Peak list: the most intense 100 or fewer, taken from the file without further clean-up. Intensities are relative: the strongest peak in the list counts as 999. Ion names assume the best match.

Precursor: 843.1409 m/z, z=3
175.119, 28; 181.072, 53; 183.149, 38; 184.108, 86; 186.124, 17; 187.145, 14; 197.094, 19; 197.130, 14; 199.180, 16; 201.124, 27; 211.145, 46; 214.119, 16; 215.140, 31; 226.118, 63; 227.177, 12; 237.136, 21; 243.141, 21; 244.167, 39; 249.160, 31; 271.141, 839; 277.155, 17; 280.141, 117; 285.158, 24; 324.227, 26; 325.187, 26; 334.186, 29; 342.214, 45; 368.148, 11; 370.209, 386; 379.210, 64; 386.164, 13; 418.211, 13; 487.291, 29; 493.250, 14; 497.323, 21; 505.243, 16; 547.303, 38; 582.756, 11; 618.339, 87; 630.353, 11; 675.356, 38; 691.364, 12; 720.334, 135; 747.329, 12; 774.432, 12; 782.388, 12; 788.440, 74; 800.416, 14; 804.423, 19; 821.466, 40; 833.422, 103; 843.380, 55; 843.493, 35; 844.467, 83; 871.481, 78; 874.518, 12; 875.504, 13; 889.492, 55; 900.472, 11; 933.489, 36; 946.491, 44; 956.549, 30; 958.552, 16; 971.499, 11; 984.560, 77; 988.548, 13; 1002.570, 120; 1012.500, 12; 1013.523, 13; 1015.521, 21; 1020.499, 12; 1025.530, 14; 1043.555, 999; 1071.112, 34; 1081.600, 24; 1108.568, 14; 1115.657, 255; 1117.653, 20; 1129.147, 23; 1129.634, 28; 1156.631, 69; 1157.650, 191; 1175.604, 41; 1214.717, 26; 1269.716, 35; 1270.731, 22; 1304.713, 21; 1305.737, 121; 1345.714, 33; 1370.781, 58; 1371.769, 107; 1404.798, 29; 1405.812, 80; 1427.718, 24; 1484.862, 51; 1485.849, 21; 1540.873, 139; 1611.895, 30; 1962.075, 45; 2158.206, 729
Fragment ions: 244.167 y2; 505.243 y4; 720.334 y6; 833.422 y7; 946.491 y8; 1043.555 y9; 1156.631 y10; 1269.716 y11; 1370.781 y12; 1540.873 y14; 1611.895 y15; 1962.075 y19; 2158.206 y21; 1129.147 y22 2+; 271.141 b2; 370.209 b3; 1157.650 b12; 1371.769 b14; 1484.862 b15; 1025.530 y9-H2O; 1071.112 y21-NH3 2+; 243.141 a2; 342.214 a3; 183.149 int(IP-CO); 186.124 int(NV-CO); 187.145 int(IT-CO); 197.130 int(VP); 199.180 int(II-CO); 201.124 int(IS); 211.145 int(IP); 214.119 int(NV); 215.140 int(IT); 227.177 int(II); 324.227 int(IIP); 379.210 int(HAGI); 547.303 int(PVVGGH)
Call: (+57.02)-VNVPVVGGHAGITIIPLISQC(+57.02)TPK
Reliability: favoured
Neutral mass: 2526.401 Da

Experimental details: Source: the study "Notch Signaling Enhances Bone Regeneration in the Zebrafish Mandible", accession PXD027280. Taxonomy: Danio rerio. Experimental condition: material: regenerating mandible tissue. enzyme=trypsin. The data come from Q Exactive HF. Peaks come from MaxQuant's processed lists, in which most multiply charged fragments are given as 1+.